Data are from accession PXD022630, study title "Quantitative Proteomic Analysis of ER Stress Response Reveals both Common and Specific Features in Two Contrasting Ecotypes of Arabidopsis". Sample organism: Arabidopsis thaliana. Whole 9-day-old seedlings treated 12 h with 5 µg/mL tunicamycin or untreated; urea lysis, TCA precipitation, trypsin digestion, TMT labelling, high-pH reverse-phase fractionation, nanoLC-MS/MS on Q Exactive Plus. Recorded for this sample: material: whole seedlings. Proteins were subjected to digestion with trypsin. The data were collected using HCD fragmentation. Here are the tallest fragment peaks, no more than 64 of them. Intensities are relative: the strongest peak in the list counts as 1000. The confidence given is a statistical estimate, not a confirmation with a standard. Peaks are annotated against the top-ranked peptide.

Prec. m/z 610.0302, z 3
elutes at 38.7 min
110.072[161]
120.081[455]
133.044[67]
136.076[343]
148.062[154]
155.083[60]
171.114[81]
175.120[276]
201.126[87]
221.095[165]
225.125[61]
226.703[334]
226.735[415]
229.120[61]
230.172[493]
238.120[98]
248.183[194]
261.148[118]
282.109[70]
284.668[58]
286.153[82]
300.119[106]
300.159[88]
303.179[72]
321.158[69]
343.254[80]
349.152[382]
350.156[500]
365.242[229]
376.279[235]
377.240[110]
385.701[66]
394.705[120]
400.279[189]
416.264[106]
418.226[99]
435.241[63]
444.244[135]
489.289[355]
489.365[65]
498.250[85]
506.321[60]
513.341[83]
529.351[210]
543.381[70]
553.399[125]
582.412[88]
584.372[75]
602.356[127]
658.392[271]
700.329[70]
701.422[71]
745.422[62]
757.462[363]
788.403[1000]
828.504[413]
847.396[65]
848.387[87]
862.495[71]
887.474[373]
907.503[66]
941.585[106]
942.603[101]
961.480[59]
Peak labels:
| m/z | ion |
|---|---|
| 175.12 | y1 +R |
| 303.18 | y2 +Q |
| 416.26 | y3 +L |
| 529.35 | y4 +L |
| 658.39 | y5 +E |
| 757.46 | y6 +V |
| 828.50 | y7 +A |
| 941.59 | y8 +L |
| 489.29 | b3 +(tmt)-ATS |
| 788.40 | b6 +PSD |
| 887.47 | b7 +V |
| 286.15 | y2-NH3 |
| 282.11 | internal PSD-H2O |
| 300.12 | internal PSD |
| 300.16 | internal AVE |
| 230.17 | whole tag |
| 942.60 | y8 isotope |
First choice: (tmt)-ATSPSDVLAVELLQR
P(correct): 0.99
Close rivals: none
Formula: C77[13C]4H139N20[15N]O26; Monoisotopic mass: 1827.0305 Da; Precursor mass error: +20.9 ppm; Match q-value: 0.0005; Observed mass: 1827.069 Da; Cleavage: one end was not made by the enzyme; Stretches of unproven order: A1-S3, P4-D6